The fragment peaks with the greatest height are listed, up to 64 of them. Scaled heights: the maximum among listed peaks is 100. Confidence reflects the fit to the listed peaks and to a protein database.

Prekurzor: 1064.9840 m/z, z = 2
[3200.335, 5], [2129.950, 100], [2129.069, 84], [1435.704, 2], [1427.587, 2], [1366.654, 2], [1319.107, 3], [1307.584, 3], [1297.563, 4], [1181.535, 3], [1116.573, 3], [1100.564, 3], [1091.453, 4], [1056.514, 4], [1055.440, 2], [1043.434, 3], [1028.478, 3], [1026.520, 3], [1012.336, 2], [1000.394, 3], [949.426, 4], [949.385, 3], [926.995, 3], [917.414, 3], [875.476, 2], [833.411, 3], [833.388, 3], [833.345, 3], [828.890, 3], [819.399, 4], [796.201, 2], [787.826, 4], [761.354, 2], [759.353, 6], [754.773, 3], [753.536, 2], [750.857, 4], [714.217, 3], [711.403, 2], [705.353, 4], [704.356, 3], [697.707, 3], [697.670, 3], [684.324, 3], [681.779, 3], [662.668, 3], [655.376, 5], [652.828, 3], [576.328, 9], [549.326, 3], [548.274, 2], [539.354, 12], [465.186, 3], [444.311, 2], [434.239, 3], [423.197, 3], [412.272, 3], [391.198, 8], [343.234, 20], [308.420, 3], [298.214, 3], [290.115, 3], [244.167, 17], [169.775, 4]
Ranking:
#1 YNLALEEDC[Carbamidomethyl]M[Oxidation]YGDPVVPK 90%
PTMs: carbamidomethylation on C9 and oxidation on M10; Formula: C93H141N21O32S2; Monoisotopic mass: 2127.9493 Da; Precursor mass error: +1.9 ppm; Matched intensity: 18%; Bond coverage: 8 of 17; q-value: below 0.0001; Precursor neutral mass: 2127.953 Da
Identified fragments: 343.234: y3, 244.167: y2, 539.354: y5, 391.198: b3, 1091.453: b9-NH3, 833.411: b7, 704.356: b6, 1181.535: y10, 917.414: y16-H2O^2+, 711.403: y7

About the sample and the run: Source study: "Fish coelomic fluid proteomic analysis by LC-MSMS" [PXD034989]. The digesting enzyme was trypsin. Run on timsTOF Pro.